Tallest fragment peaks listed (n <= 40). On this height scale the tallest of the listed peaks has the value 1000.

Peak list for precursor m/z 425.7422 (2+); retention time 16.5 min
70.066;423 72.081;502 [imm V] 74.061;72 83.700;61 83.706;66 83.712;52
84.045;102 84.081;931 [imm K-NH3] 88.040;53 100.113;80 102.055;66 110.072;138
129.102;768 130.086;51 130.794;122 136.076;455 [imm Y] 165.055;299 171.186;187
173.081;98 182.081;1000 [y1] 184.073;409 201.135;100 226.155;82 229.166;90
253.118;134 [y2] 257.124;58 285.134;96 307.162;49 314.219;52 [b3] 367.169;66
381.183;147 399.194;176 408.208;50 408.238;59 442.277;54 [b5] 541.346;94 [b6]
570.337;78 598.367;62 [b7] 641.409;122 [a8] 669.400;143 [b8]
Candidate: KGKGAVGAY, secure, 99%
Mods: none; Formula: C38H63N11O11; Monoisotopic mass: 849.4709 Da; Precursor error: -1.2 ppm; Backbone bonds with an ion: 5 of 8; Protein: Tuftelin-interacting protein 11 (TFIP11, Q9UBB9); Location: 185-193; Taxon: Homo sapiens; Precursor neutral mass: 849.470 Da

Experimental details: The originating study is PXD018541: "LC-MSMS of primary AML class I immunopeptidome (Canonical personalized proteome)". Sample from Homo sapiens. Recorded for this sample: material: leukemic blasts; clinical group: acute myeloid leukemia; extract: MHC class I peptides. The experiment did not involve protease digestion of the sample. MS used: Q Exactive HF.